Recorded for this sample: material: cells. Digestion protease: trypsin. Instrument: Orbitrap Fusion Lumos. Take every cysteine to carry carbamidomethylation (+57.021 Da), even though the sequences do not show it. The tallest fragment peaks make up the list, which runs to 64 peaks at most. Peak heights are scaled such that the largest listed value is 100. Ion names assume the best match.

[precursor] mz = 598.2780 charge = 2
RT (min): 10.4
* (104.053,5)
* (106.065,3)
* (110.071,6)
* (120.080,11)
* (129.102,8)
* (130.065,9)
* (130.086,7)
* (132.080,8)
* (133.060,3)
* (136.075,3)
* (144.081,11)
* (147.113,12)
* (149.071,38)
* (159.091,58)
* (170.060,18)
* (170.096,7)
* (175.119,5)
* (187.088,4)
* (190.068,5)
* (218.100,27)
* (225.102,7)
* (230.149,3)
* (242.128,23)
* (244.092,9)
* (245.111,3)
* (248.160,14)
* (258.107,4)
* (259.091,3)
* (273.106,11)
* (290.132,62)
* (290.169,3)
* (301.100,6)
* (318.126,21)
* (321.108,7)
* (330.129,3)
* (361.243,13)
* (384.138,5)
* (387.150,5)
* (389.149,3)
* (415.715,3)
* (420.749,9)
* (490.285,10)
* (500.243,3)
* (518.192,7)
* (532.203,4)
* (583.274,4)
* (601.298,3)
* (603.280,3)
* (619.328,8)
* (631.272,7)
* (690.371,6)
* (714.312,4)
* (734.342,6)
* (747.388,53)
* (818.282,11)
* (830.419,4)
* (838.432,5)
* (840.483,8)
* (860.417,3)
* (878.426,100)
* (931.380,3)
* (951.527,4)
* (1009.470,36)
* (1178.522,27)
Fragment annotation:
104.05 Imm-M
129.10 y1-H2O
130.09 y1-NH3
147.11 y1
159.09 Imm-W
230.15 y2-H2O
248.16 y2
258.11 internal-GAE
259.09 internal-EE
290.13 a2
318.13 b2
330.13 internal-AEE
361.24 y3
387.15 internal-GAEE
389.15 internal-MGAE
490.29 y4
619.33 y5
690.37 y6
747.39 y7
860.42 y8-H2O
878.43 y8
1009.47 y9
Peptide candidates: {"WMMGAEELTK": 0.99}
Elemental formula: C52H82N12O16S2
Explained intensity: 56%
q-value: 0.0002
Observed mass: 1194.541 Da
Order not fixed by the main ion series: none